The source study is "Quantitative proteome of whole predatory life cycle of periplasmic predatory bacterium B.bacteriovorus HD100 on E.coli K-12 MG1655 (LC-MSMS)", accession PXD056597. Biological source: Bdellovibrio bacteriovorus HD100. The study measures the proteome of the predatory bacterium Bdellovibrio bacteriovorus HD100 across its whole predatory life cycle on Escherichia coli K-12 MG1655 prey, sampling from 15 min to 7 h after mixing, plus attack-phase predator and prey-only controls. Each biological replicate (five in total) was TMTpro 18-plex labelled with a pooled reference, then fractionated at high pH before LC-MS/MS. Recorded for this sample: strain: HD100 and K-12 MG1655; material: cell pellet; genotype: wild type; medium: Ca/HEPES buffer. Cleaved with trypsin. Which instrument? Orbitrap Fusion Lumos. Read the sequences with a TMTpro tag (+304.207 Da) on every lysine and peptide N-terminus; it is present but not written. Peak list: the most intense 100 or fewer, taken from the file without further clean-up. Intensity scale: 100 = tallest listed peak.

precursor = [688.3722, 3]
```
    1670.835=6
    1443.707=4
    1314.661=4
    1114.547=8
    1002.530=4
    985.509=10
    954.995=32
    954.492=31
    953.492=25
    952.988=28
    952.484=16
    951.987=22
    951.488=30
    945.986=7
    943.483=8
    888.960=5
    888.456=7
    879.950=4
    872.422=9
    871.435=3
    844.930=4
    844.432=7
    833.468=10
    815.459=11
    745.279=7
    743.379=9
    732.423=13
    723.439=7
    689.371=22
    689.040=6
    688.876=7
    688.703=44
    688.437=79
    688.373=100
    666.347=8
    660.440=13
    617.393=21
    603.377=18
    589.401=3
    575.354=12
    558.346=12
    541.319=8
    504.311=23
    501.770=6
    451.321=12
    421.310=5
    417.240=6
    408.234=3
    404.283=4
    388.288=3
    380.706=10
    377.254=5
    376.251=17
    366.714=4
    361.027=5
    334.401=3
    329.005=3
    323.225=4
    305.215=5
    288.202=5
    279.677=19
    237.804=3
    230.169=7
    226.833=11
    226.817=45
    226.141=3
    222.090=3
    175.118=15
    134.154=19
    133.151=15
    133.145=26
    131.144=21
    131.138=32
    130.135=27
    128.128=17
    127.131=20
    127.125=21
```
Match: AGAVETVELESDNRIR (99%)
Modifications: only the fixed ones | Chemical formula: C80[13C]7H148N24[15N]2O31 | Calculated monoisotopic mass: 2062.0979 Da | Precursor mass error: -1.5 ppm | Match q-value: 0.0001 | Protein match: ABC-type multidrug transport system substrate-binding protein (Bd1770, Q6MM72) | Taxon: Bdellovibrio bacteriovorus | Order not fixed by the main ion series: G2-A3, V7-E8, L9-E10, S11-D12, N13-R14
Marked peaks: 688.373 = p^3+; 688.703 = p^3+ 13C; 131.138 = reporter; 130.135 = reporter; 133.145 = reporter; 504.311 = b3; 127.125 = reporter; 131.144 = reporter; 127.131 = reporter; 279.677 = y4^2+; 134.154 = reporter; 603.377 = b4; 128.128 = reporter; 376.251 = b1; 175.118 = y1; 133.151 = reporter; 732.423 = b5; 558.346 = y4; 815.459 = b6-H2O; 380.706 = y6^2+; 833.468 = b6; 985.509 = y8-NH3; 743.379 = y6-NH3; 872.422 = y7-NH3; 666.347 = y11^2+; 541.319 = y4-NH3; 1114.547 = y9-NH3; 844.432 = y15^2+; 888.456 = b14^2+; 689.040 = p^3+ 13C2; 501.770 = y8^2+; 1670.835 = y15-NH3; 305.215 = intact tag; 377.254 = b1 13C; 288.202 = y2; 888.960 = b14^2+ 13C; 1443.707 = y12-NH3; 844.930 = y15^2+ 13C; 879.950 = b14-NH3^2+; 1314.661 = y11-NH3; 1002.530 = y8; 871.435 = y7-H2O